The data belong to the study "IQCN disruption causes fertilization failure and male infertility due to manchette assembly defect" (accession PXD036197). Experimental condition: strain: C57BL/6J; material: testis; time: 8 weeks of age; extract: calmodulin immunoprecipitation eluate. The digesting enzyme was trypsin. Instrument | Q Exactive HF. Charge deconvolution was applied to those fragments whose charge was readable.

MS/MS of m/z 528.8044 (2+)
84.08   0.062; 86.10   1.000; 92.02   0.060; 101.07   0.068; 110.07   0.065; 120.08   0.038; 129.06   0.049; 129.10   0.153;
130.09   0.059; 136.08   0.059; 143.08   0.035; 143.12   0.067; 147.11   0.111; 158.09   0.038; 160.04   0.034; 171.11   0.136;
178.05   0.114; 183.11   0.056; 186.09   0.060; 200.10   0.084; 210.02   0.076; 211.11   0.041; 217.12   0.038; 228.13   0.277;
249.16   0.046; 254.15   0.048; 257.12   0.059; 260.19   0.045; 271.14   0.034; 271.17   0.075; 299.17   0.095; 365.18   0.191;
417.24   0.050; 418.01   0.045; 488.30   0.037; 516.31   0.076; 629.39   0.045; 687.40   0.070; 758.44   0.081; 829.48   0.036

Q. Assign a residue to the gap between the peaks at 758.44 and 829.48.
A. Gap 71.04: alanine (A), residue mass 71.04.

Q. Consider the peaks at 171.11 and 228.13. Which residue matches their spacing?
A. Between the peaks lies a gap of 57.02, matching glycine (G), for which the residue mass is 57.02.

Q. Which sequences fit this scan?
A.
#1 LGGAAAQEVIK 99%

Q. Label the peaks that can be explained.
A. 147.11 is y1 +K; 260.19 is y2 +I; 488.30 is y4 +EV; 687.40 is y6 +AQ; 758.44 is y7 +A; 829.48 is y8 +A; 171.11 is b2 +LG; 228.13 is b3 +G; 299.17 is b4 +A; 129.10 is y1-H2O; 130.09 is y1-NH3; 143.12 is a2; 271.17 is a4; 129.06 is internal-GA; 143.08 is internal-AA; 186.09 is internal-GGA; 200.10 is internal-AQ; 257.12 is internal-GGAA; 271.14 is internal-AAQ; 84.08 is immonium K-NH3; 86.10 is immonium L/I; 101.07 is immonium Q